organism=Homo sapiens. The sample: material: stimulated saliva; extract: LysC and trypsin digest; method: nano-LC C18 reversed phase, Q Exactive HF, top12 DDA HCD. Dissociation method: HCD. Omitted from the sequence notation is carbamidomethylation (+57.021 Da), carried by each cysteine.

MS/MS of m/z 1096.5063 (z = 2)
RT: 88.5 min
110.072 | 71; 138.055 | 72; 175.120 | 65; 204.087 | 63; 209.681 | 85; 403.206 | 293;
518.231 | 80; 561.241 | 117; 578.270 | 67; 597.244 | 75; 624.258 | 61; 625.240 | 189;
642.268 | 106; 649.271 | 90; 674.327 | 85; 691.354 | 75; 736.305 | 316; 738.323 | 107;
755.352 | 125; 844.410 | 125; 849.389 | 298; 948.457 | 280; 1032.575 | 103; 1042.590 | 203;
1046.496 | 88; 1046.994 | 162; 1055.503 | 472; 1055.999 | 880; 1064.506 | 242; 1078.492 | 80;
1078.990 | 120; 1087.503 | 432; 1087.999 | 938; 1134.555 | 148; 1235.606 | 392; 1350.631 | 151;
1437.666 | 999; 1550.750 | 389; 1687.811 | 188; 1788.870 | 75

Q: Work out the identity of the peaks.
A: 110.07 [H immonium] | 175.12 [y1] | 403.21 [y3] | 518.23 [y4] | 578.27 [b5-CH4SO] | 624.26 [b5-H2O] | 625.24 [b5-NH3] | 642.27 [b5] | 649.27 [y5] | 691.35 [b6-CH4SO] | 736.31 [y6] | 738.32 [b6-NH3] | 755.35 [b6] | 844.41 [y15²⁺] | 849.39 [y7] | 948.46 [y8] | 1064.51 [prec-CH4SO²⁺] | 1087.50 [prec-H2O²⁺] | 1088.00 [prec-NH3²⁺] | 1134.56 [y10] | 1235.61 [y11] | 1350.63 [y12] | 1437.67 [y13] | 1550.75 [y14] | 1687.81 [y15] | 1788.87 [y16]

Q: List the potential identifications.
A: QM[Oxidation]QTHISDTSVVLSMDNNR (high)

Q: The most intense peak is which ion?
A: mz=1437.666; ion=y13; description=the last 13 residues (SDTSVVLSMDNNR), charge 1+